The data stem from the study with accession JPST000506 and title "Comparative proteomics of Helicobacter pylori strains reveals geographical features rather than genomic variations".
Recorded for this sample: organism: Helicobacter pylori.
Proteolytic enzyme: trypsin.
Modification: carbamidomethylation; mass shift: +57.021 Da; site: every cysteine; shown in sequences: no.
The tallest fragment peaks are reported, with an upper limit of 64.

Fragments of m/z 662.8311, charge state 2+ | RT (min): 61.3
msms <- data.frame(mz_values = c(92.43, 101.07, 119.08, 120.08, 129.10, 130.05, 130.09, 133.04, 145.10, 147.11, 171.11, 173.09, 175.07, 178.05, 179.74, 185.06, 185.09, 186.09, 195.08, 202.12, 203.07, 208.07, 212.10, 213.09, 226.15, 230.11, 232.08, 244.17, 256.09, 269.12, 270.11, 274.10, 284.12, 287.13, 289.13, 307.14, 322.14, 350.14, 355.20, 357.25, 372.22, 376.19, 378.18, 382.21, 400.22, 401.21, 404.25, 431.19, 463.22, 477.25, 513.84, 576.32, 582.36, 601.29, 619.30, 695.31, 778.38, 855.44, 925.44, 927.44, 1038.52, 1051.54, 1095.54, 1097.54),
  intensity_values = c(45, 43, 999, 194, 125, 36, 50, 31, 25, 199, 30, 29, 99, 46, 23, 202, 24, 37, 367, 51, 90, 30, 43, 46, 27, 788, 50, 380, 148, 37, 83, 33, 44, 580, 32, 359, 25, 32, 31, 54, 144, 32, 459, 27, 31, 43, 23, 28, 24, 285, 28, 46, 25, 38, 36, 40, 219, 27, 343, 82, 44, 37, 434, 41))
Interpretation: TQGLFDSVVACK - confident, 99%
Molecular formula: C57H93N15O19S
Error: -1.2 ppm
Intensity explained: 65%
Cleavages seen: 9 of 11
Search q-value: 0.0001
Protein: Arginine--tRNA ligase (argS, P56128)
Residues: 63-74
Neutral mass: 1323.648 Da
Peak labels:
* 147.11 = y1
* 307.14 = y2
* 378.18 = y3
* 477.25 = y4
* 576.32 = y5
* 778.38 = y7
* 925.44 = y8
* 463.22 = y8^2+
* 1038.52 = y9
* 1095.54 = y10
* 230.11 = b2
* 287.13 = b3
* 400.22 = b4
* 129.10 = y1-H2O
* 130.09 = y1-NH3
* 289.13 = y2-H2O
* 212.10 = b2-H2O
* 213.09 = b2-NH3
* 269.12 = b3-H2O
* 270.11 = b3-NH3
* 382.21 = b4-H2O
* 202.12 = a2
* 372.22 = a4
* 171.11 = internal GL
* 175.07 = internal DS-CO
* 185.06 = internal DS-H2O
* 186.09 = internal QG
* 203.07 = internal DS
* 232.08 = internal AC
* 350.14 = internal FDS
* 376.19 = internal LFD
* 101.07 = immonium Q
* 120.08 = immonium F
* 133.04 = immonium C(cam)